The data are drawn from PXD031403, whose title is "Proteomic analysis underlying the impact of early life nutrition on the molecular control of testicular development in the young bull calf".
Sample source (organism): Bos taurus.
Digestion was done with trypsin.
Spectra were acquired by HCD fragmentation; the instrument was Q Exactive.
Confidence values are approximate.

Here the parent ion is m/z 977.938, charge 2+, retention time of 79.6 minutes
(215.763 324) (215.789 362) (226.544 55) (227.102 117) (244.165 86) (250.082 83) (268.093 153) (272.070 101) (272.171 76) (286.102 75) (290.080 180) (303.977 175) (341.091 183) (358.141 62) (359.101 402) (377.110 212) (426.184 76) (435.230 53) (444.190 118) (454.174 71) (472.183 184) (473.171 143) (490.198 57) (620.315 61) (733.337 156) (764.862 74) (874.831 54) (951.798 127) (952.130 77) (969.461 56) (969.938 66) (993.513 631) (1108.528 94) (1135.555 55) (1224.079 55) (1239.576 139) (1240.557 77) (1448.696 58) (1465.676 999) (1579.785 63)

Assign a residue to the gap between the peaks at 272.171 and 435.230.
The separation is 163.059, consistent with tyrosine (Y) at residue mass 163.063.

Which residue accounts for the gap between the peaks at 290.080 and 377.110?
A difference of 87.030 is observed; it matches serine (S), residue mass 87.032.

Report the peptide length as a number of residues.
A total of 16 residues.

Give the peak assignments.
y2+ +PR 272.171
y3+ +Y 435.230
y5+ +NA 620.315
y8+ +PYL 993.513
y9+ +D 1108.528
y10+ +M 1239.576
y12+ +PE 1465.676
y12++ 733.337
b2+ +EC(cam) 290.080
b3+ +S 377.110
b4+ +I 490.198
b2-H2O+ 272.070
b3-H2O+ 359.101
b4-H2O+ 472.183
PE internal 227.102
PEM internal 358.141
PEMD internal 473.171

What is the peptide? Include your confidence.
EC(cam)SIPEMDPYLNAYPR, probability 99%

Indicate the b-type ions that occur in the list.
b2, b3 and b4.

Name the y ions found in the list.
y2, y3, y5, y8, y9, y10 and y12.

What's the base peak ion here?
The signal at m/z 1465.676 corresponds to y12+, namely the last 12 residues (PEMDPYLNAYPR), charge 1+.